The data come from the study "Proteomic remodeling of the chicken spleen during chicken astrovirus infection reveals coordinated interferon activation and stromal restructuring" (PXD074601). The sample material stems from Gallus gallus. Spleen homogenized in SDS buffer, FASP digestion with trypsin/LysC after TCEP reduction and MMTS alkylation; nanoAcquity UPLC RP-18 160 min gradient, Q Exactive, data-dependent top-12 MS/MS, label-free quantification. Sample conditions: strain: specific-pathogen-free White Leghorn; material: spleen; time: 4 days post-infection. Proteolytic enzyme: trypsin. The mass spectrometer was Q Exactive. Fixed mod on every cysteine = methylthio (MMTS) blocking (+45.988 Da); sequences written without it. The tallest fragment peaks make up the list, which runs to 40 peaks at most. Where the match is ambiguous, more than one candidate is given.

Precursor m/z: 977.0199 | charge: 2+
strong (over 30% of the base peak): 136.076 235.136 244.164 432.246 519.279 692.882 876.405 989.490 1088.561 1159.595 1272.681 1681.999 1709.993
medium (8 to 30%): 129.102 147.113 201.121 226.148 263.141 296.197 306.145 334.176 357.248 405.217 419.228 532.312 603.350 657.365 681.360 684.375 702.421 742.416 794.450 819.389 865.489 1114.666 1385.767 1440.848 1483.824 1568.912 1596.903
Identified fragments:
* 147.113 = y1+ +K
* 432.246 = y4+ +PTS
* 519.279 = y5+ +S
* 819.389 = y8+ +GNE
* 876.405 = y9+ +G
* 989.490 = y10+ +L
* 1088.561 = y11+ +V
* 1159.595 = y12+ +A
* 1272.681 = y13+ +L
* 1385.767 = y14+ +L
* 263.141 = b2+ +YV
* 334.176 = b3+ +A
* 405.217 = b4+ +A
* 681.360 = b6+ +YL
* 794.450 = b7+ +L
* 865.489 = b8+ +A
* 129.102 = y1-H2O+
* 684.375 = y14-H2O++
* 306.145 = internal AAY
* 419.228 = internal AAYL
* 136.076 = Y immonium
Best hit: YVAAYLLAVLGGNESPTSK
Posterior probability: 99%
PTMs: none; Molecular formula: C89H141N21O28; Calculated monoisotopic mass: 1952.0255 Da; Source protein: Large ribosomal subunit protein P2 (RPLP2, A0A1D5PMT8); Observed mass: 1952.025 Da; Order taken from the database: Y1-V2, G12-E14, P16-S18